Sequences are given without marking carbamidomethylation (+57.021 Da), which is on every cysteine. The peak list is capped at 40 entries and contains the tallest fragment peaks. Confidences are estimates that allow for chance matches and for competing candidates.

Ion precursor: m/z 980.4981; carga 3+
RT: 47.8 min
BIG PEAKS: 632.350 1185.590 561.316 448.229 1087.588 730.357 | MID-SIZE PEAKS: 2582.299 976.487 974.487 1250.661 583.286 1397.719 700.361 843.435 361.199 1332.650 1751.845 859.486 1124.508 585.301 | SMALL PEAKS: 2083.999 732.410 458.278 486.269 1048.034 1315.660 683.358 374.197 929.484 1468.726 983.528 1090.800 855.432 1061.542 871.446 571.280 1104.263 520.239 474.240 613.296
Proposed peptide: (-17.03)-QFVPQFISQLQNEFYLDQVALSWR [99%]
Molecular formula: C139H199N33O38
Precursor mass error: +2.4 ppm
Intensity explained: 64%
Taxon: Homo sapiens
Precursor neutral mass: 2938.472 Da
Order not fixed by the main ion series: Q1-V3, P4-Q5, S8-E13, Q18-V19, W23-R24
Peak labels: y(2) (361.199); y(3) (448.229); y(4) (561.316); y(5) (632.350); y(7) (859.486); y(8) (974.487); y(9) (1087.588); y(10) (1250.661); y(11) (1397.719); y(21) (2582.299); b(5) (583.286); b(6) (730.357); b(7) (843.435); y(14)-NH3 (1751.845); y(22)-NH3++ (1332.650); internal-PQFI (486.269); internal-YLDQ (520.239)

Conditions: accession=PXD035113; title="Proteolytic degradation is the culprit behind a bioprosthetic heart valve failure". The biological source of the sample is Homo sapiens. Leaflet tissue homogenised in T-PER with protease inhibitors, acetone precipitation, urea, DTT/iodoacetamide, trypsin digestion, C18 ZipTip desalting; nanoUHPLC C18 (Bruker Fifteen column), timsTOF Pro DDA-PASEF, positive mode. The protease here was trypsin.